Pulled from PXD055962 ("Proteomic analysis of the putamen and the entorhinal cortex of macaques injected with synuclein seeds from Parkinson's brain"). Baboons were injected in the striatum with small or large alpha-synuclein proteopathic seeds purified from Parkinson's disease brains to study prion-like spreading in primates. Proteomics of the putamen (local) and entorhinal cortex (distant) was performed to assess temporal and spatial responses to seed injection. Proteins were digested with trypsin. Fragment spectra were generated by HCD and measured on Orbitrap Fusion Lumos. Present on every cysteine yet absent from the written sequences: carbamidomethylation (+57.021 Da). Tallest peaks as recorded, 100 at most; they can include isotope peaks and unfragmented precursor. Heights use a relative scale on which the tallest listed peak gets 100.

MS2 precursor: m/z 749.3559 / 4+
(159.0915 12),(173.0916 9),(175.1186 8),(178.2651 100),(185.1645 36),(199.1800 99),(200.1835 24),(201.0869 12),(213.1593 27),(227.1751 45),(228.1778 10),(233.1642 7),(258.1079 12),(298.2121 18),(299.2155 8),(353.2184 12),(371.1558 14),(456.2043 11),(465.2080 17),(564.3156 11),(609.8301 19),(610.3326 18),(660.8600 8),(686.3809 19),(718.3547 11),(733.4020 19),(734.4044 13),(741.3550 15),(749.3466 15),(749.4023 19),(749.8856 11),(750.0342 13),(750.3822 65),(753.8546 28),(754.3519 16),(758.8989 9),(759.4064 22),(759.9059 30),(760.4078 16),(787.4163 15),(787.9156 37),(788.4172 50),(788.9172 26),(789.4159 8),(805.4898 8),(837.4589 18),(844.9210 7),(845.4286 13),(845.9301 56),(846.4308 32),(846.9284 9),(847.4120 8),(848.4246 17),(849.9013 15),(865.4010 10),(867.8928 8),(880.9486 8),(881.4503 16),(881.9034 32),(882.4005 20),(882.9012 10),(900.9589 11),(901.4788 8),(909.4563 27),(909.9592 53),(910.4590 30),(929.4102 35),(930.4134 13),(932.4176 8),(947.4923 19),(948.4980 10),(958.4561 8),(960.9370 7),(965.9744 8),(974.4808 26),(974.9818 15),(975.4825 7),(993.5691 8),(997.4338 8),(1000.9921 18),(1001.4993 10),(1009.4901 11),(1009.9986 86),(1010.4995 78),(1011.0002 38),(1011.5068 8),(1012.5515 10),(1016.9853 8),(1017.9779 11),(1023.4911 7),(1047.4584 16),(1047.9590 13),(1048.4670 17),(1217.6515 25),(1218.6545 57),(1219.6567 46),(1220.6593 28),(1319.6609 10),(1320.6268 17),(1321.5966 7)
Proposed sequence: KFPVFNPATEEELCQVEEGDKADVDK [strong, 90%]
Molecular formula: C130H200N32O47S; Precursor mass error: -0.6 ppm; Explained intensity: 5%; Bonds covered: 5 of 25; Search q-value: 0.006; Measured neutral mass: 2993.394 Da; Stretches of unproven order: K1-N6, P7-A8, T9-E10, E12-E18, G19-K26
Labelled peaks:
733.4020 b6
1048.4670 y18++ 2nd isotope
1047.4584 y18++
734.4044 b6 isotope
1047.9590 y18++ isotope
958.4561 y9-H2O
847.4120 y8
867.8928 y15++
932.4176 y16++